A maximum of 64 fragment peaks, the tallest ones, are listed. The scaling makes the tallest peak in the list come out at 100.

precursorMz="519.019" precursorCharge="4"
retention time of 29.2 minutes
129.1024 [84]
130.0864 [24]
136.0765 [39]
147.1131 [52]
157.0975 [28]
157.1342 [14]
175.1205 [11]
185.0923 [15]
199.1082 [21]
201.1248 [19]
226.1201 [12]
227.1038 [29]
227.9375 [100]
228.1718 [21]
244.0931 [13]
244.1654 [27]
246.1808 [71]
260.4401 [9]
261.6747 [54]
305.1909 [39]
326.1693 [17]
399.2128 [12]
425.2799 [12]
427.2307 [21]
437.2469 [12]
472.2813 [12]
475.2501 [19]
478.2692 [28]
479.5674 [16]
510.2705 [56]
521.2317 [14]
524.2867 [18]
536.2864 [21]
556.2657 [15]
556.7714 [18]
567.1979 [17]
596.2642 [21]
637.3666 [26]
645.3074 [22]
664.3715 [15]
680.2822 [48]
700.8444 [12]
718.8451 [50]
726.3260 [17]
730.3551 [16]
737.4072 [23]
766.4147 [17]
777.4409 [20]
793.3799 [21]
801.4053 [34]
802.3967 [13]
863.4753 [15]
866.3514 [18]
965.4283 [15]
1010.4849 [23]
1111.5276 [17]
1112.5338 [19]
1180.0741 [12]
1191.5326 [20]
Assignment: SPNKPLPEVTDEYKNDVK (confidence 0.99)
Modifications: none; Molecular formula: C91H145N23O32; Bond coverage: 11 of 17; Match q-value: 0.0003; Precursor neutral mass: 2072.047 Da; Order not fixed by the main ion series: S1-P2, N3-K4, P7-E8, D11-E12, Y13-K14, N15-D16
Annotated peaks: 129.1024 = y1-H2O | 130.0864 = y1-NH3 | 136.0765 = Y immonium | 147.1131 = y1 | 157.0975 = a2 | 185.0923 = b2 | 228.1718 = y2-H2O | 246.1808 = y2 | 326.1693 = int. PEV | 427.2307 = b4 | 475.2501 = y4 | 479.5674 = y12+++ | 524.2867 = b5 | 556.2657 = y9++ | 556.7714 = y9++ isotope | 637.3666 = b6 | 718.8451 = y12++ | 766.4147 = y6 | 863.4753 = b8 | 1010.4849 = y8 | 1111.5276 = y9 | 1112.5338 = y9 isotope

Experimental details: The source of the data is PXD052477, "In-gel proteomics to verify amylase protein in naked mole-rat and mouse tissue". Organisms in this study: Mus musculus and Heterocephalus glaber. Conditions of this sample: extract: in-gel tryptic digest. Protease for the digest: trypsin. Spectra from Orbitrap Exploris 480, fragmentation method HCD.